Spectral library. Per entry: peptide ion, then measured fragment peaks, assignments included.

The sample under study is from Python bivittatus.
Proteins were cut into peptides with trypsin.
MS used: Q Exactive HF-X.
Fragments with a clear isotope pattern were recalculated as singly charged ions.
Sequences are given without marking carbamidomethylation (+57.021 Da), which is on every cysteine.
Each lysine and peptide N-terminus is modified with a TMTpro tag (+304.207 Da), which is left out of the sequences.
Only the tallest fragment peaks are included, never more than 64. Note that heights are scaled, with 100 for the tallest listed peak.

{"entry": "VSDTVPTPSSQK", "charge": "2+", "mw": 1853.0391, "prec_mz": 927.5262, "peaks": [[179.169,2],[230.170,13],[232.177,3],[233.180,10],[305.214,15,"cleaved tag"],[376.288,13,"a1"],[388.288,4],[404.283,38,"b1"],[451.320,25,"y1"],[491.315,8,"b2"],[562.352,2,"y2-NH3"],[579.378,9,"y2"],[598.283,2,"internal-PTPSSQ"],[606.342,39,"b3"],[618.323,2],[663.363,4],[663.401,2],[666.410,13,"y3"],[679.395,3,"a4"],[689.381,6,"b4-H2O"],[690.354,2],[694.372,3],[707.389,49,"b4"],[734.436,2],[744.387,2],[753.443,4,"y4"],[760.452,2],[762.431,6],[778.463,19,"a5"],[788.447,17,"b5-H2O"],[806.458,69,"b5"],[816.423,2],[819.433,2],[832.485,2,"y5-H2O"],[850.495,75,"y5"],[887.460,3],[888.460,7],[891.471,4],[893.476,4],[903.512,2,"b6"],[951.543,6,"y6"],[960.528,2],[961.529,3],[976.564,2,"a7"],[986.547,4,"b7-H2O"],[1004.560,17,"b7"],[1030.581,9,"y7-H2O"],[1048.595,100,"y7"],[1147.664,7,"y8"],[1188.642,2,"b9"],[1248.711,8,"y9"],[1363.741,2,"y10"],[1403.736,2,"b11"],[1450.770,8,"y11"],[1549.838,2],[1621.877,2],[1624.883,2],[1675.895,4],[1679.907,5],[1692.908,28],[1696.920,29],[1810.017,3],[1836.031,9],[1854.045,90,"precursor"]]}
Estimated probability: 0.99

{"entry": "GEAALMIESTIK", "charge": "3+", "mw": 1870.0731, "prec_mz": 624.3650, "peaks": [[110.072,2],[171.076,2],[181.061,2],[187.144,2,"internal-TI-CO"],[199.071,2],[215.139,4,"internal-TI"],[217.137,7,"internal-LM-CO"],[230.170,5],[233.180,1],[243.134,6,"internal-IE"],[245.132,4,"internal-LM"],[264.098,1],[282.108,1],[300.119,2],[305.214,3,"cleaved tag"],[312.155,3],[323.225,2],[374.174,2,"internal-MIE"],[388.288,2],[450.316,2],[451.320,58,"y1"],[491.279,4,"b2"],[562.316,11,"b3"],[564.404,28,"y2"],[605.358,3,"a4"],[632.349,1],[633.353,61,"b4"],[647.442,1,"y3-H2O"],[665.452,10,"y3"],[716.463,6],[718.442,4,"a5"],[734.474,1,"y4-H2O"],[745.433,2],[746.437,100,"b5"],[752.484,14,"y4"],[845.506,2],[849.483,3,"a6"],[863.516,3,"y5-H2O"],[876.472,1],[877.477,61,"b6"],[881.526,7,"y5"],[990.561,6,"b7"],[994.611,2,"y6"],[1119.604,1,"b8"],[1229.789,8],[1247.801,1]]}
Estimated probability: 0.99

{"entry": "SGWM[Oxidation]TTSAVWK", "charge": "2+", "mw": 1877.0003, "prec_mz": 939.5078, "peaks": [[159.092,2,"imm W"],[175.119,2],[179.170,2],[230.170,13],[232.177,5],[233.180,7],[303.177,2],[305.214,11,"cleaved tag"],[364.251,3,"a1"],[388.288,3],[392.246,12,"b1"],[449.268,6,"b2"],[451.320,32,"y1"],[550.390,2],[607.352,17,"a3"],[635.347,13,"b3"],[637.400,39,"y2"],[718.384,6,"b4-CH4SO"],[736.468,13,"y3"],[782.383,5,"b4"],[807.505,9,"y4"],[819.433,4,"b5-CH4SO"],[883.432,3,"b5"],[894.537,11,"y5"],[920.479,5,"b6-CH4SO"],[924.423,2],[984.479,3,"b6"],[989.501,3],[995.584,10,"y6"],[1007.512,5,"b7-CH4SO"],[1053.500,2,"b7-H2O"],[1060.539,5],[1071.510,4,"b7"],[1078.548,9,"b8-CH4SO"],[1096.632,7,"y7"],[1124.537,3,"b8-H2O"],[1142.547,9,"b8"],[1149.623,2],[1177.617,20,"b9-CH4SO"],[1179.672,6,"y8-CH4SO"],[1190.695,2],[1241.615,12,"b9"],[1291.754,2],[1335.703,2],[1363.697,5,"b10-CH4SO"],[1365.749,2,"y9-CH4SO"],[1422.773,4,"y10-CH4SO"],[1427.694,3,"b10"],[1509.804,3],[1581.839,3],[1584.845,3],[1635.856,3],[1638.870,4],[1653.874,41],[1656.885,33],[1701.853,2],[1716.867,17],[1720.880,16],[1769.984,2],[1795.999,7],[1814.009,100],[1859.995,3],[1862.983,3],[1878.006,48,"precursor"]]}
Estimated probability: 0.99

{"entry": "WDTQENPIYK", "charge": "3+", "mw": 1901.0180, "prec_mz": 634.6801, "peaks": [[110.072,3],[136.076,7,"imm Y"],[175.119,3],[181.061,3],[183.149,39,"internal-PI-CO"],[195.076,3],[199.071,5],[211.144,10,"internal-PI"],[212.103,4,"internal-NP"],[226.082,8,"internal-EN-H2O"],[230.113,4,"internal-TQ"],[230.170,9],[233.180,4],[241.082,6],[244.093,4,"internal-EN"],[258.108,4,"internal-QE"],[291.134,3],[305.214,13,"cleaved tag"],[308.161,3],[323.225,4],[353.695,7],[355.124,2],[388.288,7],[390.304,3],[418.298,10],[451.320,57,"y1"],[463.298,4,"a1"],[491.294,18,"b1"],[517.367,8],[562.353,2],[580.362,10],[606.321,43,"b2"],[613.380,2],[614.383,100,"y2"],[631.410,15],[661.362,3],[663.341,2],[679.372,6,"a3"],[689.357,22,"b3-H2O"],[690.410,3],[691.395,5],[707.368,28,"b3"],[708.421,8],[724.395,5],[727.467,15,"y3"],[778.444,13],[807.432,5,"a4"],[817.416,10,"b4-H2O"],[824.520,30,"y4"],[835.427,27,"b4"],[904.510,4],[929.432,3],[936.475,4,"a5"],[947.445,3,"b5-NH3"],[964.469,27,"b5"],[1033.491,5],[1043.474,4],[1050.517,4,"a6"],[1061.486,5,"b6-NH3"],[1078.512,31,"b6"],[1107.642,4],[1112.656,9],[1175.563,4,"b7"],[1268.778,13]]}
Estimated probability: 0.99

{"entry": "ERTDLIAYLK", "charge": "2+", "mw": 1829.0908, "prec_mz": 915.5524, "peaks": [[230.170,3],[232.177,1],[233.180,2],[305.214,2,"cleaved tag"],[451.320,7,"y1"],[548.373,2],[564.404,3,"y2"],[590.358,1,"b2"],[727.468,2,"y3"],[789.405,1,"b4-NH3"],[798.505,2,"y4"],[806.433,11,"b4"],[903.486,3],[906.549,1,"precursor-H2O(2+)"],[919.517,1,"b5"],[1015.574,1,"b6-NH3"],[1024.672,3,"y6"],[1032.601,2,"b6"],[1086.611,1,"b7-NH3"],[1103.639,3,"b7"],[1238.707,2,"a8"],[1266.700,4,"b8"],[1351.790,3,"a9"],[1379.785,4,"b9"],[1396.849,2,"y9"],[1397.797,2],[1525.889,1],[1597.926,3],[1600.934,3],[1610.929,1],[1625.938,1],[1651.940,11],[1668.960,36],[1672.974,38],[1697.961,4],[1786.074,2],[1813.073,7],[1830.097,100,"precursor"]]}
Estimated probability: 0.99